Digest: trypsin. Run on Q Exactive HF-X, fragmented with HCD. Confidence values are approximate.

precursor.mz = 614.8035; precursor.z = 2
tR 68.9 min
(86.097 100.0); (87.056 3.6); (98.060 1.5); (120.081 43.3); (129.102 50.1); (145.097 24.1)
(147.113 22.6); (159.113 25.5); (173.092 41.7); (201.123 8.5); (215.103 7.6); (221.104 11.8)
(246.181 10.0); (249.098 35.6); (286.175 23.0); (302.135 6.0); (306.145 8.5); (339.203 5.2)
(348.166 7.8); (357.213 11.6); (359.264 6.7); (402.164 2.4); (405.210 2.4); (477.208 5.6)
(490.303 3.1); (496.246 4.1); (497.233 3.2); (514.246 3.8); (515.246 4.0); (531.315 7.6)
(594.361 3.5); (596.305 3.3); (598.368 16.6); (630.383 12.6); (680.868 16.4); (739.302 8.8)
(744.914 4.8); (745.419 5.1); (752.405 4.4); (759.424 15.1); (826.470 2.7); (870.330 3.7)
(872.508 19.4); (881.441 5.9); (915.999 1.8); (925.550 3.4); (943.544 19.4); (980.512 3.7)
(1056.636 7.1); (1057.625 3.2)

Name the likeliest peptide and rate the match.
1) [Gln->pyro-Glu]-QHVEFDMLVK (0.99)

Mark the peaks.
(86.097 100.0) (immonium L/I); (87.056 3.6) (?); (98.060 1.5) (?); (120.081 43.3) (immonium F); (129.102 50.1) (y1-H2O+); (145.097 24.1) (?)
(147.113 22.6) (y1+); (159.113 25.5) (?); (173.092 41.7) (?); (201.123 8.5) (?); (215.103 7.6) (?); (221.104 11.8) (a2+)
(246.181 10.0) (y2+); (249.098 35.6) (b2+); (286.175 23.0) (?); (302.135 6.0) (?); (306.145 8.5) (?); (339.203 5.2) (?)
(348.166 7.8) (b3+); (357.213 11.6) (?); (359.264 6.7) (y3+); (402.164 2.4) (?); (405.210 2.4) (?); (477.208 5.6) (b4+)
(490.303 3.1) (y4+); (496.246 4.1) (?); (497.233 3.2) (?); (514.246 3.8) (?); (515.246 4.0) (?); (531.315 7.6) (?)
(594.361 3.5) (?); (596.305 3.3) (?); (598.368 16.6) (?); (630.383 12.6) (?); (680.868 16.4) (?); (739.302 8.8) (b6+)
(744.914 4.8) (?); (745.419 5.1) (?); (752.405 4.4) (y6+); (759.424 15.1) (?); (826.470 2.7) (?); (870.330 3.7) (?)
(872.508 19.4) (?); (881.441 5.9) (y7+); (915.999 1.8) (?); (925.550 3.4) (?); (943.544 19.4) (?); (980.512 3.7) (y8+)
(1056.636 7.1) (?); (1057.625 3.2) (?)

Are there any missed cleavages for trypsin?
No site was missed.

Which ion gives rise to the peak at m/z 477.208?
The ion b4+ gives the peak at m/z 477.208; it corresponds to the first 4 residues (QHVE), charge 1+.